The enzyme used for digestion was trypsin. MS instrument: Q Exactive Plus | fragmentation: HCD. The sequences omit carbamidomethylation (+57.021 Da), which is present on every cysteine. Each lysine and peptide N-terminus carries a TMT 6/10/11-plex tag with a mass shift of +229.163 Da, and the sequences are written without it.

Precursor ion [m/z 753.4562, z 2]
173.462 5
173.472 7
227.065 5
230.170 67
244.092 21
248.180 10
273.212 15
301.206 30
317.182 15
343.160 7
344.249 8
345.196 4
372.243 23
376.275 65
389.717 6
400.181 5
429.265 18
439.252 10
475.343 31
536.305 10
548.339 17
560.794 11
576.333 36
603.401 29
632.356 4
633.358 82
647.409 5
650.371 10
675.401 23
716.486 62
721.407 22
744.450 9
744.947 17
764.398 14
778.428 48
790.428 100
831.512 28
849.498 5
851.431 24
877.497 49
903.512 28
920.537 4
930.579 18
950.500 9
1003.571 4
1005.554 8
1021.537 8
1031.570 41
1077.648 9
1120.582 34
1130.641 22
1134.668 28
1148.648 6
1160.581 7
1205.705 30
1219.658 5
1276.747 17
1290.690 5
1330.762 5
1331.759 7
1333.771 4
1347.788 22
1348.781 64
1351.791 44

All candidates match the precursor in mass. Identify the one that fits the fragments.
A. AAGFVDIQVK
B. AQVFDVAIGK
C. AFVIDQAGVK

Choice A, AAGFVDIQVK. b and y ions that find a matching peak: 18 for A, 10 for B and 8 for C.

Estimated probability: 0.99
Peak annotations: 790.428: b6; 230.170: tag ion; 376.275: y1; 716.486: y4; 1031.570: b8; 576.333: b4; 475.343: y2; 1205.705: y9; 301.206: b1; 603.401: y3; 1134.668: y8; 903.512: b7; 831.512: y5; 372.243: b2; 675.401: b5; 1130.641: b9; 930.579: y6; 429.265: b3; 744.947: p-NH3++; 548.339: a4; 273.212: a1; 1077.648: y7; 744.450: p-H2O++; 344.249: a2; 647.409: a5; 1003.571: a8